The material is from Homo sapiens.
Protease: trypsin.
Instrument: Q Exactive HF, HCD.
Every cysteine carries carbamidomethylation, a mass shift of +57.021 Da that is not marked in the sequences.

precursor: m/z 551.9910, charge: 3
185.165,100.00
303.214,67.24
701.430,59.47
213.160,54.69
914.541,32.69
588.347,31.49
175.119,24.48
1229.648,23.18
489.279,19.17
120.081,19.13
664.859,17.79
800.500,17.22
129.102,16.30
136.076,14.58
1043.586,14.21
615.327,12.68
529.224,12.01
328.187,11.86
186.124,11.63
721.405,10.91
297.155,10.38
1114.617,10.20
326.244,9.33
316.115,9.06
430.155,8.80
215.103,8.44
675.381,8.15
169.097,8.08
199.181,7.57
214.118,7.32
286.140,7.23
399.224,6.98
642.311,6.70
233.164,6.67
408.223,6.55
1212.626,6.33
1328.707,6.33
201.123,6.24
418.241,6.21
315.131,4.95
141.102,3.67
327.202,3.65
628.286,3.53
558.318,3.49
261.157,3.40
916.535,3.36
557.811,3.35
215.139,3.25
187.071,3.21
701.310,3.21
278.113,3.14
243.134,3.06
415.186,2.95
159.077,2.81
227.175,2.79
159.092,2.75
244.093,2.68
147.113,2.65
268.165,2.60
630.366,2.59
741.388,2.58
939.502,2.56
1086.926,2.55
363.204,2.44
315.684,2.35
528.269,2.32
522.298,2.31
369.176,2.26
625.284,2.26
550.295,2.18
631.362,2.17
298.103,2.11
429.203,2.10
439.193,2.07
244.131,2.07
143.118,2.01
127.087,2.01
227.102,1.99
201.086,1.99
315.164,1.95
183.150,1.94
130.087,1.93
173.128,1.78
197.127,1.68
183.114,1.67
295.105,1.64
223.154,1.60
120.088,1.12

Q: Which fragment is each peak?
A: 175.119: y1+ | 303.214: y2+ | 418.241: y3+ | 489.279: y4+ | 588.347: y5+ | 701.430: y6+ | 800.500: y7+ | 914.541: y8+ | 1043.586: y9+ | 522.298: y9++ | 1114.617: y10+ | 557.811: y10++ | 1229.648: y11+ | 615.327: y11++ | 1328.707: y12+ | 664.859: y12++ | 721.405: y13++ | 213.160: b2+ | 326.244: b3+ | 1212.626: y11-NH3+ | 185.165: a2+ | 159.077: int(DA-CO) | 186.124: int(NV-CO) | 187.071: int(DA) | 199.181: int(II-CO) | 201.086: int(AE) | 214.118: int(NV) | 215.103: int(VD) | 227.175: int(II) | 244.093: int(EN) | 244.131: int(DK) | 286.140: int(VDA) | 298.103: int(DAE-H2O) | 315.131: int(AEN) | 315.164: int(ADK) | 316.115: int(DAE) | 327.202: int(NVL) | 328.187: int(IVD) | 399.224: int(IVDA) | 430.155: int(DAEN) | 558.318: y10++ M+1

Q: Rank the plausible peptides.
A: VIIVDAENVLVADKR
Confidence in the match: very high

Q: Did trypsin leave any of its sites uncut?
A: 1 (after K14).

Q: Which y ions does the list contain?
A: y1, y2, y3, y4, y5, y6, y7, y8, y9, y10, y11, y12 and y13.

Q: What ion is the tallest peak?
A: At m/z 185.165: a2+, corresponding to the first 2 residues (VI), charge 1+, minus CO.